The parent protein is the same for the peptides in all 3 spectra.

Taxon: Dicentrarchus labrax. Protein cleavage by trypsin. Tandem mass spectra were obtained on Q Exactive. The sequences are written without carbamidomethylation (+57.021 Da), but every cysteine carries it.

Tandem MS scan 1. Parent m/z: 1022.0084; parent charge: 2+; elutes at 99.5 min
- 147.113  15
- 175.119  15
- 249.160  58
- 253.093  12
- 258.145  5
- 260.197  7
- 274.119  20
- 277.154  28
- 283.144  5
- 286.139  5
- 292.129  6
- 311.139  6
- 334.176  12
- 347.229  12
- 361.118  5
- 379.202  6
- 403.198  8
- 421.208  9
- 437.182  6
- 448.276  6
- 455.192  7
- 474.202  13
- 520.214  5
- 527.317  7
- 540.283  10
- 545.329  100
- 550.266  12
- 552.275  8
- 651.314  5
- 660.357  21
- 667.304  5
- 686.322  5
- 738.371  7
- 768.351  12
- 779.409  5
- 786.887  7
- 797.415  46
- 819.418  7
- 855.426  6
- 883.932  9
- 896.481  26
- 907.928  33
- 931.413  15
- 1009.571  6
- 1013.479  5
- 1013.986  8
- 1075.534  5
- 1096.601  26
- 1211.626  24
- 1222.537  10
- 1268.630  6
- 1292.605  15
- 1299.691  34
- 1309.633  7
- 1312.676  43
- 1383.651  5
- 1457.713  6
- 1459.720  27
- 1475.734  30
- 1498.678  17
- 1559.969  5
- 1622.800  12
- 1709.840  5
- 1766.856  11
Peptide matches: {"YLGSFYTDSLVHDPTSLK": "confident, 99%"}
Interpreted peaks:
- 147.113: y1
- 249.160: a2
- 253.093: internal HD
- 258.145: internal LGS
- 260.197: y2
- 274.119: internal GSF-H2O
- 277.154: b2
- 283.144: internal FY-CO
- 286.139: internal PTS
- 292.129: internal GSF
- 311.139: internal FY
- 334.176: b3
- 347.229: y3
- 403.198: b4-H2O
- 421.208: b4
- 448.276: y4
- 455.192: internal GSFY
- 527.317: y5-H2O
- 545.329: y5
- 550.266: b5-H2O
- 660.357: y6
- 738.371: y13 2+
- 779.409: y7-H2O
- 797.415: y7
- 855.426: y15 2+
- 883.932: y16 2+
- 896.481: y8
- 1009.571: y9
- 1096.601: y10
- 1211.626: y11
- 1312.676: y12
- 1383.651: b12
- 1457.713: y13-H2O
- 1475.734: y13
- 1498.678: b13
- 1622.800: y14
- 1709.840: y15
- 1766.856: y16

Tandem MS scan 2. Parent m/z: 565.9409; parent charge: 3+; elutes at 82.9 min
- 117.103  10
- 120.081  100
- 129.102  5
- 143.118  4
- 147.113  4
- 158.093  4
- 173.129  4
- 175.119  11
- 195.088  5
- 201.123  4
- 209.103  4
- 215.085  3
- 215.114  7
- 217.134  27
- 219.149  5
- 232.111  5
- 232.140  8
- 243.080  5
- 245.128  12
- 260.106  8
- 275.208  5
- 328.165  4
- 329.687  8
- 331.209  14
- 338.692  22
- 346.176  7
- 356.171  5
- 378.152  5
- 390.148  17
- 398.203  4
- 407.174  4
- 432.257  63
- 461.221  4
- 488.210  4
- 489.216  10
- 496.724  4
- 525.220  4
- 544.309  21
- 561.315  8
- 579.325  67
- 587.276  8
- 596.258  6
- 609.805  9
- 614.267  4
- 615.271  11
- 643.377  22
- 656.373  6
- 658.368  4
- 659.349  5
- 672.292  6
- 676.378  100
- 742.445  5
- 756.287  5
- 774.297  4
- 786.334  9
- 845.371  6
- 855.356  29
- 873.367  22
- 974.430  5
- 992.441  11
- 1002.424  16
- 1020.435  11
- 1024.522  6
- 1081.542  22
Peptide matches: {"VCFAHGGGSFPFTVGR": "confident, 99%"}
Interpreted peaks:
- 120.081: imm(F)
- 158.093: y1-NH3
- 173.129: internal TV-CO
- 175.119: y1
- 195.088: internal HG
- 201.123: internal TV
- 209.103: internal AH
- 215.114: y2-NH3
- 217.134: internal FP-CO
- 232.111: a2
- 232.140: y2
- 245.128: internal FP
- 260.106: b2
- 328.165: internal PFT-H2O
- 329.687: y6-H2O 2+
- 331.209: y3
- 338.692: y6 2+
- 346.176: internal PFT
- 356.171: internal FAH
- 407.174: b3
- 432.257: y4
- 561.315: y5-H2O
- 579.325: y5
- 587.276: a5
- 609.805: y12 2+
- 615.271: b5
- 658.368: y6-H2O
- 659.349: y6-NH3
- 672.292: b6
- 676.378: y6
- 786.334: b8
- 845.371: a9
- 855.356: b9-H2O
- 873.367: b9
- 992.441: a10
- 1002.424: b10-H2O
- 1020.435: b10
- 1024.522: y10
- 1081.542: y11

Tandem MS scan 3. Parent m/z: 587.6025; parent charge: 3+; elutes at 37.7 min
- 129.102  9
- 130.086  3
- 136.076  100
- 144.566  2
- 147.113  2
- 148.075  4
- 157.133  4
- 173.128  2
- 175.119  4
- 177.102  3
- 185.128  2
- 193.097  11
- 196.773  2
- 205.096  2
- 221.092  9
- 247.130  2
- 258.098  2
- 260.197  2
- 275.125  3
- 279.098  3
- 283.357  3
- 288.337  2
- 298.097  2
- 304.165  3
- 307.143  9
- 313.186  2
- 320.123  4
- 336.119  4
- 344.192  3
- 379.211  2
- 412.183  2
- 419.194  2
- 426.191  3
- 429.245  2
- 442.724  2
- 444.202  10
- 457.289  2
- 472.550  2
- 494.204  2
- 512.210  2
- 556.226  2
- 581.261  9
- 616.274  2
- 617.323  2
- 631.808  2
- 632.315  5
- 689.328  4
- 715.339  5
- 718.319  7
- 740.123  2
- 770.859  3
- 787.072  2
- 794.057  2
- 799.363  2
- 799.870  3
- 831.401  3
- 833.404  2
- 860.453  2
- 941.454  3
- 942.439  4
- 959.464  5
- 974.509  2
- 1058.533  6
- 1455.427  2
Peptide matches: {"YGYDGFVQLHHHCK": "confident, 99%"}
Interpreted peaks:
- 129.102: y1-H2O
- 130.086: y1-NH3
- 136.076: imm(Y)
- 147.113: y1
- 177.102: internal GF-CO
- 193.097: a2
- 205.096: internal GF
- 221.092: b2
- 247.130: internal HH-CO
- 275.125: internal HH
- 279.098: internal YD
- 298.097: internal HC
- 304.165: internal GFV
- 307.143: y2
- 320.123: internal DGF
- 336.119: internal GYD
- 379.211: internal QLH
- 412.183: internal HHH
- 419.194: internal DGFV
- 426.191: y3-H2O
- 444.202: y3
- 581.261: y4
- 631.808: y10 2+
- 689.328: y11 2+
- 718.319: y5
- 770.859: y12 2+
- 799.363: y13 2+
- 799.870: y13 2+ 13C
- 831.401: y6
- 942.439: y7-NH3
- 959.464: y7
- 1058.533: y8

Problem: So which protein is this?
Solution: 2-amino-3-carboxymuconate-6-semialdehyde decarboxylase (acmsd, A0A8C4F9M6).

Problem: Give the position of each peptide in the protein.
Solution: YGYDGFVQLHHHCK (21-34), VCFAHGGGSFPFTVGR (220-235), YLGSFYTDSLVHDPTSLK (258-275).

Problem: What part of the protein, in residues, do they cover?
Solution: Covered: 48 of 336 residues = 14%.